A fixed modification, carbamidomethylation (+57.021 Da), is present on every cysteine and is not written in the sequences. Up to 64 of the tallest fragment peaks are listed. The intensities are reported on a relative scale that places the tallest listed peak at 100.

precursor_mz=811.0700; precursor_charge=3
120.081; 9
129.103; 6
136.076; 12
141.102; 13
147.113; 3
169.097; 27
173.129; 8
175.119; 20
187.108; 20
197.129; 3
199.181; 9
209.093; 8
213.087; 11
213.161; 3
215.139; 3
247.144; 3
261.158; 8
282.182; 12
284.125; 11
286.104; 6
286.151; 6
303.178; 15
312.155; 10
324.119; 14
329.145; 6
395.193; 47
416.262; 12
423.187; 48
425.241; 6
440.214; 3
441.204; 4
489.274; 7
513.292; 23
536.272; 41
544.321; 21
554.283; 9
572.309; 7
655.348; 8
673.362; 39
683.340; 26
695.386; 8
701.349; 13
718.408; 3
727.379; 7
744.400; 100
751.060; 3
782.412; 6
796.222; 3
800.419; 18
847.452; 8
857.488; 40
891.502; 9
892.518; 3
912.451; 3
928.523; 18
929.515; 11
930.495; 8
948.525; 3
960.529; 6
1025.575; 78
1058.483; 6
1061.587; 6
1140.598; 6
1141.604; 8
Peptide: EPDVLFVESSSTDPAIAEQIQR, very high
Monoisotopic mass: 2430.1914 Da
Mass error: -1.3 ppm
Cleavages seen: 13 of 21
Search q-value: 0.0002
Taxon: Mycobacterium tuberculosis
Precursor neutral mass: 2430.188 Da
Explained peaks: y1 (175.119); y2 (303.178); y3 (416.262); y4 (544.321); y5 (673.362); y6 (744.400); y7 (857.488); y8 (928.523); y9 (1025.575); y9^2 (513.292); y10 (1140.598); b5 (554.283); b6 (701.349); b7 (800.419); y2-NH3 (286.151); y5-H2O (655.348); y6-NH3 (727.379); b2-H2O (209.093); b3-H2O (324.119); b4-H2O (423.187); b5-H2O (536.272); b6-H2O (683.340); b7-H2O (782.412); internal-PA-CO (141.102); internal-PA (169.097); internal-PD (213.087); internal-VL (213.161); internal-FV (247.144); internal-LF (261.158); internal-PAI (282.182); internal-DPA (284.125); internal-PDV (312.155); internal-AEQ (329.145); internal-PDVL (425.241); internal-LFVE (489.274); internal-PDVLF (572.309); immonium F (120.081); y8 isotope (929.515); y10 isotope (1141.604)

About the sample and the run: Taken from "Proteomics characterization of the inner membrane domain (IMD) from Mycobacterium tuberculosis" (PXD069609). The sample was obtained from Mycobacterium tuberculosis TBR27. Membrane fractions pelleted, SDS-PAGE short run, in-gel trypsin digestion; nanoLC on C18 column, 150 min gradient, Q Exactive DDA, HCD. Experimental condition: material: inner membrane domain fraction; medium: Middlebrook 7H9 with OADC. The peptides come from proteins digested with trypsin. MS instrument: Q Exactive.